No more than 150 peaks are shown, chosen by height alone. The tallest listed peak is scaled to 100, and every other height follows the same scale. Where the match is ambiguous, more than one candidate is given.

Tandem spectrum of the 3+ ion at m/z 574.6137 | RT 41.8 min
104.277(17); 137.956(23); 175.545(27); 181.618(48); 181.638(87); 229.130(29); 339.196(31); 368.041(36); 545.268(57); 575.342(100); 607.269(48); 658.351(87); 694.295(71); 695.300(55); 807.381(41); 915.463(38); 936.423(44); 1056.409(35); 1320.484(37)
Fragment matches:
607.269  y5+
694.295  y6+
807.381  y7+
936.423  y8+
545.268  b5+
658.351  b6+
915.463  b8+
695.300  y6+ 13C
Possible peptides:
  RAESTIQELSSESER (strong)
Modifications: none | Chemical formula: C68H116N22O30 | Monoisotopic mass: 1720.8228 Da | Precursor mass error: -2.0 ppm | Cleavages seen: 6 of 14 | Measured neutral mass: 1720.819 Da

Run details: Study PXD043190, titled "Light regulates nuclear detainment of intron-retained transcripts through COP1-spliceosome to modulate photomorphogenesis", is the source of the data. The biological source of the sample is Arabidopsis thaliana. Conditions of this sample: genotype: DCS1 overexpression (YFP tag); treatment: immunoprecipitation bait DCS1 (YFP tag). Digestion: trypsin. Instrument: Orbitrap Fusion (fragmentation by HCD).